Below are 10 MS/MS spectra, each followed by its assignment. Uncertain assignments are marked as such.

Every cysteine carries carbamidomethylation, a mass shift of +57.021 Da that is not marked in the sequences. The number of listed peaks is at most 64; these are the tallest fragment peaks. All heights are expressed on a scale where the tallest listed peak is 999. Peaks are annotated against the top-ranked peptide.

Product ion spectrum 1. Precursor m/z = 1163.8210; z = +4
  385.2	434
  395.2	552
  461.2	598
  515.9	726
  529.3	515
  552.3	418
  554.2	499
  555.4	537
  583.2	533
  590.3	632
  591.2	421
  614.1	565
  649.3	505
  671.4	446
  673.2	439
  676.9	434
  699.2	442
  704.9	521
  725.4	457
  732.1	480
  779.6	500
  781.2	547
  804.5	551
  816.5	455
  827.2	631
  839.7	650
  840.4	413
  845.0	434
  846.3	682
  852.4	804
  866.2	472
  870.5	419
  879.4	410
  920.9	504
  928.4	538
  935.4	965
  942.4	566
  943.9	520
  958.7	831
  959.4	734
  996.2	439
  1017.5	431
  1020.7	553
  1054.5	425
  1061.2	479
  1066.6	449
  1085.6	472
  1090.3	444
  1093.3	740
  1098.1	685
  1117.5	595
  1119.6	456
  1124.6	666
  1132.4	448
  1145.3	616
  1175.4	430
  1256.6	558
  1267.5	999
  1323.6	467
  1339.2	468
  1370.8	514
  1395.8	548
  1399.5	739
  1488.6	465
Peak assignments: none
Best candidate: no peptide assigned

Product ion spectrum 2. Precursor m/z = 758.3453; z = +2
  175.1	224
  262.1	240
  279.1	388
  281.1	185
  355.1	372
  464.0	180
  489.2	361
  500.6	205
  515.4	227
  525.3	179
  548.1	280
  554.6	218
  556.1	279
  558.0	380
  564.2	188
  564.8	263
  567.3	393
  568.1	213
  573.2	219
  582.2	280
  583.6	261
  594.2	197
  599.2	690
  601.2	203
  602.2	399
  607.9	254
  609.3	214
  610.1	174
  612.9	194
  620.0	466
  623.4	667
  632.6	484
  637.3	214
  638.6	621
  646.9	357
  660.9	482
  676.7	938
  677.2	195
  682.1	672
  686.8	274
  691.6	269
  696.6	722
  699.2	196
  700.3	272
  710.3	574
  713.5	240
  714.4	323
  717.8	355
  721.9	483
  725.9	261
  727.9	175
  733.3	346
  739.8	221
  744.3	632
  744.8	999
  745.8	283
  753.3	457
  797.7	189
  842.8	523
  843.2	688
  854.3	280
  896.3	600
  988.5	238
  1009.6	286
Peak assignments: none
Best candidate: not identified

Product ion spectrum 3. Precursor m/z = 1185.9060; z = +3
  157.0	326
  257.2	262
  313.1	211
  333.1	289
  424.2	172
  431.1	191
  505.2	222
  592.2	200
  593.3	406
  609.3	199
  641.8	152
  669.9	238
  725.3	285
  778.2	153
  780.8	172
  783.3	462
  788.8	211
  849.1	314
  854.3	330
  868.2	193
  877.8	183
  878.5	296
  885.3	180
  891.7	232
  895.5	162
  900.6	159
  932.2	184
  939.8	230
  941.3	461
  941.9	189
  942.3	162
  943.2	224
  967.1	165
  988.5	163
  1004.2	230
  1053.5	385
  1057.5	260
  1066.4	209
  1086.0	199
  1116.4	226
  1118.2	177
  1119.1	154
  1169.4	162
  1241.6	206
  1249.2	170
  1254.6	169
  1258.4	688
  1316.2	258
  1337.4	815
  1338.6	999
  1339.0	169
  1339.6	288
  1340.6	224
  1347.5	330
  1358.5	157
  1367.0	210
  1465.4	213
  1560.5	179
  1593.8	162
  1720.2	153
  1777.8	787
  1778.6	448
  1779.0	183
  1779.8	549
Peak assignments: none
Best candidate: no reliable match

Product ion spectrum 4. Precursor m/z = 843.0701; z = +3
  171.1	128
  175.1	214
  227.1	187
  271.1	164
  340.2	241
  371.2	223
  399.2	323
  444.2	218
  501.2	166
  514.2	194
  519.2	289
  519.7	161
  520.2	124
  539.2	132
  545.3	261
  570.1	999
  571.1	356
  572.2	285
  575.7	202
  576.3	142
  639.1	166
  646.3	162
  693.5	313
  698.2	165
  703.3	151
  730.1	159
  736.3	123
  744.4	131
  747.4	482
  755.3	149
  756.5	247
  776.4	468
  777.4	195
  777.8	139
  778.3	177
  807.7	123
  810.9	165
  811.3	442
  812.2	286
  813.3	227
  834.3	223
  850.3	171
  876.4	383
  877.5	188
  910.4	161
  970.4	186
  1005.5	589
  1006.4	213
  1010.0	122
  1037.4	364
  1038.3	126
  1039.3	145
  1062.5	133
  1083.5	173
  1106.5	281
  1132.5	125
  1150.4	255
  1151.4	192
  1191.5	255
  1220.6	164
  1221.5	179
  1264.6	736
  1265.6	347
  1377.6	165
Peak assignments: none
Best candidate: no peptide assigned

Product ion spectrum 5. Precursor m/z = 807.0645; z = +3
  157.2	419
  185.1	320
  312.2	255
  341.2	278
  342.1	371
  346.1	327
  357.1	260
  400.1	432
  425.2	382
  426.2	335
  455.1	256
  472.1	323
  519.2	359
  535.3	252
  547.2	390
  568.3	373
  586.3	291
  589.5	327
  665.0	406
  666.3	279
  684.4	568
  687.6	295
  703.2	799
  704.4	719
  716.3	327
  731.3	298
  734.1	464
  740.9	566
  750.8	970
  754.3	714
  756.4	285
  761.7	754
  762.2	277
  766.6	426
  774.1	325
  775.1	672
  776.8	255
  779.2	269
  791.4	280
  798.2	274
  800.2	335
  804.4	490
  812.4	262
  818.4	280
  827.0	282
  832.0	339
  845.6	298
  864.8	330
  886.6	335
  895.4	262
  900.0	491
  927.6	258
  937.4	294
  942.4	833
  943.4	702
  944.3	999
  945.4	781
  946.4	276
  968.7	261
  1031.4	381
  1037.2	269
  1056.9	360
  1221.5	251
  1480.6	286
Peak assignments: none
Best candidate: no reliable match

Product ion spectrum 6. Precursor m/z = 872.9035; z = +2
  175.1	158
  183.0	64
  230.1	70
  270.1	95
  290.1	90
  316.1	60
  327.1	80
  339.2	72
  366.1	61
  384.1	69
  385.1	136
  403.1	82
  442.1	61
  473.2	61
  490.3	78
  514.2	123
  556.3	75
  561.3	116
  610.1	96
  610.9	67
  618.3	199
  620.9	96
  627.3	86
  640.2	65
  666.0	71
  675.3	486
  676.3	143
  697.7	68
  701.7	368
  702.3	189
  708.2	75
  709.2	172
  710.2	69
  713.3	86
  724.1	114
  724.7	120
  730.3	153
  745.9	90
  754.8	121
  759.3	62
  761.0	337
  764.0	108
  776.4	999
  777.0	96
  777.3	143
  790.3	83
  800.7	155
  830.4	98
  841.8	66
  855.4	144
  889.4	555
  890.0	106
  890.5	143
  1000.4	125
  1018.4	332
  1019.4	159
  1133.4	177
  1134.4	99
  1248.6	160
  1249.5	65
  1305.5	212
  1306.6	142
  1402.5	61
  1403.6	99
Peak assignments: none
Best candidate: none found

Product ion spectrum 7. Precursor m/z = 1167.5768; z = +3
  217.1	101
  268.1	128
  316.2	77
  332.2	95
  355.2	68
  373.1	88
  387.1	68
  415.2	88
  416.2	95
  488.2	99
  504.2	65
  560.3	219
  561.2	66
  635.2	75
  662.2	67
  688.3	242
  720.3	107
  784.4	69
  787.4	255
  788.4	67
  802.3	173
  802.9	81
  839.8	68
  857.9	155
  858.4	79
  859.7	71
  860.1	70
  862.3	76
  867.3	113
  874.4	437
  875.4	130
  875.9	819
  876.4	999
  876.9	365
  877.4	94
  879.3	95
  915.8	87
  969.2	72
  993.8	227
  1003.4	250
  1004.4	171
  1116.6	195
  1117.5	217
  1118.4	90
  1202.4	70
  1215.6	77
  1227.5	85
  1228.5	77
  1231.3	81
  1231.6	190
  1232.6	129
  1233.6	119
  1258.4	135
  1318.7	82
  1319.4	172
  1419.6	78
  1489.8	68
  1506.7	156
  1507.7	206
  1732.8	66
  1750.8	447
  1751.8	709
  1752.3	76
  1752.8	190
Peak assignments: none
Best candidate: no confident match

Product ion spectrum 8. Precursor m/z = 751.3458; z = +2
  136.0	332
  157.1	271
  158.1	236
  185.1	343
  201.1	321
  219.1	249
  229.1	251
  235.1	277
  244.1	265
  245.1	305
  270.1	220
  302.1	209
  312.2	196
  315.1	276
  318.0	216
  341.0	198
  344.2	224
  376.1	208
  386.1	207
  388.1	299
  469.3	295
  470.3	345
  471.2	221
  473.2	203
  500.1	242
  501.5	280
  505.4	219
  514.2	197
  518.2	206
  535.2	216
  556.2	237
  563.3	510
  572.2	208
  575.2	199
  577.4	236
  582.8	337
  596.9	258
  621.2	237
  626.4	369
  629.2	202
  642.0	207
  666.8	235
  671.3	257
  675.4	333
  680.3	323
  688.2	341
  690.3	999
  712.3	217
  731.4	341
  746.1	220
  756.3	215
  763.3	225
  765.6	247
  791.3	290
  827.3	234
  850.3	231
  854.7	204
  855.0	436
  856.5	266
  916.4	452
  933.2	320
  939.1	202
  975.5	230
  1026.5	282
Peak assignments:
219.1: y2
535.2: y5
229.1: b2
376.1: b3
315.1: y3-H2O
518.2: y5-NH3
201.1: a2
Best candidate: NNFTTEM(+15.99)ITTNSL
P(correct): 0.45

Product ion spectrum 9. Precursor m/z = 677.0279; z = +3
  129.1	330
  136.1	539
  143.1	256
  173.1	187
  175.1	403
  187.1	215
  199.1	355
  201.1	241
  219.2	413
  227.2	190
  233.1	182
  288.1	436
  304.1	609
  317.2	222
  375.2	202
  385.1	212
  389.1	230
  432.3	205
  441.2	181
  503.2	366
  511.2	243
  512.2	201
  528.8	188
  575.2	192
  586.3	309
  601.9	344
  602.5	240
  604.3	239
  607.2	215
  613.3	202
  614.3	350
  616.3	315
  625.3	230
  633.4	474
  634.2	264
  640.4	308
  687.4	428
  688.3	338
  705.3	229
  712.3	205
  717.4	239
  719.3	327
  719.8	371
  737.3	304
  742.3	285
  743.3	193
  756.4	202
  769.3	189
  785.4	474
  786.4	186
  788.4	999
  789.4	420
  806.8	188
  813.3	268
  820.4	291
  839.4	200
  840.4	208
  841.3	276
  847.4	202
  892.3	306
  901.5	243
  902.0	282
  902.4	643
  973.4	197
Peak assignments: none
Best candidate: unknown

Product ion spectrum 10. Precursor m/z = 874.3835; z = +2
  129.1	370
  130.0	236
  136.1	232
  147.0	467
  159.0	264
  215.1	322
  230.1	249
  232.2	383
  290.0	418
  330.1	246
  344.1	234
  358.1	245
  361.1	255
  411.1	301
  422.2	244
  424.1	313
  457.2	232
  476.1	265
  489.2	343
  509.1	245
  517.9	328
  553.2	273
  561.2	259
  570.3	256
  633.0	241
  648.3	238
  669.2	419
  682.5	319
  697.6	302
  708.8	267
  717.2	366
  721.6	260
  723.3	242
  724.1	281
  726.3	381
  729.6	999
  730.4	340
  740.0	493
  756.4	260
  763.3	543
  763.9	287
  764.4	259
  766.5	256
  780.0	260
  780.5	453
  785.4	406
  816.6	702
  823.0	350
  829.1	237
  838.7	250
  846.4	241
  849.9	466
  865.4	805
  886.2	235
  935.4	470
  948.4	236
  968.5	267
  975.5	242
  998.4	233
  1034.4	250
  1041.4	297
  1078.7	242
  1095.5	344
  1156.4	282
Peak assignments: none
Best candidate: no peptide assigned

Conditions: The biological material was derived from Trichodesmium erythraeum IMS101. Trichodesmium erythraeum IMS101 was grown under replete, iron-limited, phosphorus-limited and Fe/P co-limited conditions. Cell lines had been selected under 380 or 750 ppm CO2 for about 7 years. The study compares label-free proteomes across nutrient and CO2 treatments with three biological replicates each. Proteins extracted, embedded in polyacrylamide tube gel, reduced, alkylated, trypsin digested, peptides extracted; label-free LC-MS/MS on Orbitrap Fusion. Sample conditions: strain: IMS101. Digest: trypsin. Data acquired on Orbitrap Fusion. Expect fragment mass errors of up to 0.5 m/z.